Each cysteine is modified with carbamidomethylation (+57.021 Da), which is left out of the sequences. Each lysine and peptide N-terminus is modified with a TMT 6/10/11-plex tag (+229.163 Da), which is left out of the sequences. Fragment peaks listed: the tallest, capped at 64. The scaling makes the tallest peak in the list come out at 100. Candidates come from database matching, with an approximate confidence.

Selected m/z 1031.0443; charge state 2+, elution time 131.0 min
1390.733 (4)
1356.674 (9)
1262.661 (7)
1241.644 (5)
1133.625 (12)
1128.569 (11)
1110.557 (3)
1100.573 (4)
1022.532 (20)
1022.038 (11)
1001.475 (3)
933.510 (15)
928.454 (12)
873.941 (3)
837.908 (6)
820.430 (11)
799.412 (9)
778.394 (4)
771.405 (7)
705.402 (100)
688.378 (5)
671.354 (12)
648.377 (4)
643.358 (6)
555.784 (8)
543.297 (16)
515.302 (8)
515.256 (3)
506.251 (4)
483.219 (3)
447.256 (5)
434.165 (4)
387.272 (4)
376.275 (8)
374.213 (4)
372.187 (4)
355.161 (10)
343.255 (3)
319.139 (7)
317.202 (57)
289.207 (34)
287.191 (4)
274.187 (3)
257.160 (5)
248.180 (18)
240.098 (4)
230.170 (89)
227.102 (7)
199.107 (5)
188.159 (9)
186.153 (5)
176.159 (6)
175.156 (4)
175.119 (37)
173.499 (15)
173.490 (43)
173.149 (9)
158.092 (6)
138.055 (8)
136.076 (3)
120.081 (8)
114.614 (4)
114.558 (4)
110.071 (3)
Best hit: SPEQQETVLDGNFIVR (confidence 99%)
Modified residues: only the fixed ones; Formula: C87[13C]4H146N23[15N]O30; Calculated monoisotopic mass: 2060.0741 Da; Error: -0.0 ppm; Explained intensity: 73%; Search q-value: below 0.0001; Measured neutral mass: 2060.074 Da
Peak labels: 705.40 -> y6; 230.17 -> tag ion; 317.20 -> b1; 175.12 -> y1; 289.21 -> a1; 1022.53 -> parent-NH3++; 543.30 -> b3; 933.51 -> y8; 1133.63 -> y10; 671.35 -> b4; 928.45 -> b6; 1022.04 -> parent-H2O++; 820.43 -> y7; 1128.57 -> b8; 355.16 -> internal PEQ; 1356.67 -> b10; 799.41 -> b5; 515.30 -> a3; 120.08 -> imm(F); 319.14 -> internal GNF; 227.10 -> internal PE; 1262.66 -> y11; 158.09 -> y1-NH3; 643.36 -> a4; 688.38 -> y6-NH3; 1241.64 -> b9; 257.16 -> y2-NH3; 199.11 -> internal PE-CO; 1390.73 -> y12; 648.38 -> y5; 434.17 -> internal DGNF; 387.27 -> y3; 1100.57 -> a8; 1110.56 -> b8-H2O; 483.22 -> internal PEQQ; 274.19 -> y2

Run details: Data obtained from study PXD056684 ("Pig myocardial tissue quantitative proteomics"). The origin of the sample is Sus scrofa domesticus. Sample details: strain: Large White; material: myocardial tissue. The digest was prepared with trypsin. Note that the data were acquired on Orbitrap Fusion with HCD fragmentation.